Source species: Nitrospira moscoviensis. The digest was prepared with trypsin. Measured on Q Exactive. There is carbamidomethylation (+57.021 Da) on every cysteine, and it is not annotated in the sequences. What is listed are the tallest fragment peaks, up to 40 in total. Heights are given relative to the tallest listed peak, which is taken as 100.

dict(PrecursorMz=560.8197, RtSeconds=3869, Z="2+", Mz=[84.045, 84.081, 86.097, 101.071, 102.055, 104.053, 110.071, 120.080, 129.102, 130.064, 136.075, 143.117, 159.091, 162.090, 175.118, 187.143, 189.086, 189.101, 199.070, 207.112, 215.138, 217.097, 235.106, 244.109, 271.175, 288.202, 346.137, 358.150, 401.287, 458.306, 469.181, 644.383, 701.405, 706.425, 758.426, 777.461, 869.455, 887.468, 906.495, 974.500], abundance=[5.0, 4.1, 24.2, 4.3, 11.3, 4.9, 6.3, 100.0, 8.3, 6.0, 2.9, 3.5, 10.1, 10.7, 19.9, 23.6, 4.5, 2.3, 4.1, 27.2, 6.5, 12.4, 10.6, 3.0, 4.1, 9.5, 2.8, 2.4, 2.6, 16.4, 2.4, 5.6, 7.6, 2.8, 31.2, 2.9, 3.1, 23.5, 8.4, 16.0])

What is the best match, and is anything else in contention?
TIEAAYALLR
Confidence: very high

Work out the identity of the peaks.
84.045 imm E-H2O | 86.097 imm L/I | 102.055 imm E | 136.075 imm Y | 175.118 y1 | 187.143 a2 | 215.138 b2 | 271.175 y2-NH3 | 288.202 y2 | 401.287 y3 | 706.425 y6 | 777.461 y7 | 906.495 y8
Likely also present: FSEGGWGIIR (2+, m/z 561.29): 235.106 b2 | 458.306 y4 | 644.383 y5 | 701.405 y6 | 758.426 y7 | 887.468 y8 | 974.500 y9